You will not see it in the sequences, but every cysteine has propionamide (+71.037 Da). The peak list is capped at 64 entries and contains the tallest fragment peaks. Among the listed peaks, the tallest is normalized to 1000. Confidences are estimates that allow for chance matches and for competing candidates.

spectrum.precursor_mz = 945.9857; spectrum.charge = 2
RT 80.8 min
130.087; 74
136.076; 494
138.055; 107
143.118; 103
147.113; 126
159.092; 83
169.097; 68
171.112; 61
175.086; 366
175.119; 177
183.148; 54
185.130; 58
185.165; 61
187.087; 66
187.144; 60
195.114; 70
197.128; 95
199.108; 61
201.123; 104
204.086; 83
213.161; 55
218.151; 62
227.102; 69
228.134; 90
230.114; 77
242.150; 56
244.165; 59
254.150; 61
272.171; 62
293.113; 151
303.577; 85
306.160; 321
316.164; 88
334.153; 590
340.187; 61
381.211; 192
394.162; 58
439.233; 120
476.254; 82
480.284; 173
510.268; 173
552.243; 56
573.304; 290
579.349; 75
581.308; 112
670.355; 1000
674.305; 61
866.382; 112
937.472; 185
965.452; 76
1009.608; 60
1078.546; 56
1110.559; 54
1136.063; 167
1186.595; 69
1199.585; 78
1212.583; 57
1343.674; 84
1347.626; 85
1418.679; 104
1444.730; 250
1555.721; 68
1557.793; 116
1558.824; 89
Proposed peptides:
1. FWITN[Ammonia-loss]GPDADVLVVYAK	leaning
Precursor neutral mass: 1889.957 Da
Ion assignments:
- y1, 147.113
- y2, 218.151
- y3, 381.211
- y4, 480.284
- y5, 579.349
- y13, 1343.674
- y14, 1444.730
- y15, 1557.793
- b2, 334.153
- y1-NH3, 130.087
- y2-NH3, 201.123
- a2, 306.160
- parent-NH3(2+), 937.472
- imm(Y), 136.076
- imm(W), 159.092

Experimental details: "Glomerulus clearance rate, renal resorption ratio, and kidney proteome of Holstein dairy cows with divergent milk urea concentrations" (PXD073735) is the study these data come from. Organism of origin: Bos taurus. Sample conditions: strain: German Holstein; material: kidney cortex and medulla; medium: total mixed ration, 15% crude protein. Protease: trypsin. Which instrument? Q Exactive HF.